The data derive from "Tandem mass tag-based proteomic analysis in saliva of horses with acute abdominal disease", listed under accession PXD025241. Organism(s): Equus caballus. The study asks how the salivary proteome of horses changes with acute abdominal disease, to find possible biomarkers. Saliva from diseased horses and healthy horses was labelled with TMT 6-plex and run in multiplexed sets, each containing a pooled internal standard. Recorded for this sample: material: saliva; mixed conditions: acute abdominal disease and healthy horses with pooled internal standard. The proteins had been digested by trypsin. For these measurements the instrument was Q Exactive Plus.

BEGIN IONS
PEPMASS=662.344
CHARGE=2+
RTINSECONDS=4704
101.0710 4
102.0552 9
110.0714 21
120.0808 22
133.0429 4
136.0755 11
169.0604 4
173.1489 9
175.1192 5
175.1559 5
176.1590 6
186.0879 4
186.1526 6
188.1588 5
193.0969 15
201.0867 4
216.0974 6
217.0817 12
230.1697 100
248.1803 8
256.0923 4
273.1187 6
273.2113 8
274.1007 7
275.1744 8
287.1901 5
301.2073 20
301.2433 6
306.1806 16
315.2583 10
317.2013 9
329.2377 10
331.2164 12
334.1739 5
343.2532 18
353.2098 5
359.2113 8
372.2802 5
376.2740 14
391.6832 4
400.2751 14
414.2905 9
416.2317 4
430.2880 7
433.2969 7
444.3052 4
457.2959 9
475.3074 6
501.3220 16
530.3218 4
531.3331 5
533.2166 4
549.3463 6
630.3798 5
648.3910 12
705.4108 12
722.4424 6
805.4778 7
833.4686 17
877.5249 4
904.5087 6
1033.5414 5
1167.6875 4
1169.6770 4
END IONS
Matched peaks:
343.2532,b1
414.2905,b2
501.3220,b3
648.3910,b4
705.4108,b5
833.4686,b6
904.5087,b7
1033.5414,b8
102.0552,y1-H2O
216.0974,y2-H2O
217.0817,y2-NH3
273.1187,y3-H2O
274.1007,y3-NH3
630.3798,b4-H2O
315.2583,a1
805.4778,a6
101.0710,imm. Q
120.0808,imm. F
230.1697,intact tag
Proposed peptide: (tmt)-LASFGQAEGNT
Posterior probability: 99%
Modified residues: a TMT 6/10/11-plex tag on the N-terminus | Monoisotopic mass: 1322.6669 Da | Backbone bonds with an ion: 8 of 10 | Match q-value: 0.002 | Protein match: Jacalin-type lectin domain-containing protein (A0A3Q2I8J7) | Location: 154-164 | Observed mass: 1322.673 Da | Peptide ends: one end was not made by the enzyme | Order not fixed by the main ion series: G9-T11